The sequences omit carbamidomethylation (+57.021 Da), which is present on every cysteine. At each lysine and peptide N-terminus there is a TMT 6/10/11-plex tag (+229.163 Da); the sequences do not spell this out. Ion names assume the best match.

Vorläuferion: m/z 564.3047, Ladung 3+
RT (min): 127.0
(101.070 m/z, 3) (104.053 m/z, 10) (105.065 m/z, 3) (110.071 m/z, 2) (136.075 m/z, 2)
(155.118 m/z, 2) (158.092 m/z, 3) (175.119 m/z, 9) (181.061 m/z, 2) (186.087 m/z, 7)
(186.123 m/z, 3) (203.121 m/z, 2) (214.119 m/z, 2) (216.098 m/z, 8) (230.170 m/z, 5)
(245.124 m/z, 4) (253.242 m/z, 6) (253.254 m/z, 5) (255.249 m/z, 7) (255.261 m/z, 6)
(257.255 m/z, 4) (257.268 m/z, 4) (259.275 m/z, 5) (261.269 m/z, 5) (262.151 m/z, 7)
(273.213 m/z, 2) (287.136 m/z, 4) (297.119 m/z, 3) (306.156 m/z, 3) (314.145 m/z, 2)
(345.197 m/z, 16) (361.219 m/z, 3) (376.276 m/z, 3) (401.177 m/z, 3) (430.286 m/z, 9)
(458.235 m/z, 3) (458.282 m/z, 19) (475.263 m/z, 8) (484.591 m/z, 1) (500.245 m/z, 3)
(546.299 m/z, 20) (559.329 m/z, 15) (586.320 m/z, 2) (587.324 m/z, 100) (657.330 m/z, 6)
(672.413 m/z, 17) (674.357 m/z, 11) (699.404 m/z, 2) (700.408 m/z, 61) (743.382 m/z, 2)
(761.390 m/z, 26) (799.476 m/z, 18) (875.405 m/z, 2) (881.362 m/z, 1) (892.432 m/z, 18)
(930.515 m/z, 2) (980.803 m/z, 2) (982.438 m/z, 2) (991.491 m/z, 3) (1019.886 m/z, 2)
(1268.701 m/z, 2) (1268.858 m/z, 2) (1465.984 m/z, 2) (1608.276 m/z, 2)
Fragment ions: 175.119 -> y1, 262.151 -> y2, 361.219 -> y3, 475.263 -> y4, 546.299 -> y5, 674.357 -> y6, 761.390 -> y7, 892.432 -> y8, 991.491 -> y9, 345.197 -> b1, 458.282 -> b2, 587.324 -> b3, 700.408 -> b4, 799.476 -> b5, 930.515 -> b6, 158.092 -> y1-NH3, 245.124 -> y2-NH3, 458.235 -> y4-NH3, 657.330 -> y6-NH3, 743.382 -> y7-H2O, 875.405 -> y8-NH3, 430.286 -> a2, 559.329 -> a3, 672.413 -> a4, 186.087 -> internal-AN, 186.123 -> internal-NV-CO, 214.119 -> internal-NV, 216.098 -> internal-SQ, 287.136 -> internal-SQA, 314.145 -> internal-QAN, 401.177 -> internal-SQAN, 101.070 -> immonium Q, 104.053 -> immonium M, 230.170 -> tag ion
Candidate peptides:
* DIELVMSQANVSR - secure, 99%
Mods: only the fixed ones; Calculated mass: 1689.8923 Da; Precursor mass error: +0.0 ppm; Backbone bonds with an ion: 12 of 12; Order taken from the database: none

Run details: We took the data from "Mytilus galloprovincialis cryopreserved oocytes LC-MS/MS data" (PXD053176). Organism of origin: Mytilus galloprovincialis. Recorded for this sample: material: oocytes; multiplexed conditions: seawater control, DMSO 1.5 M, ethylene glycol 1.5 M, each cryoprotectant with flash freezing or monitored slow freezing; fraction: 4. Proteins were subjected to digestion with trypsin. Source instrument: LTQ Orbitrap Elite.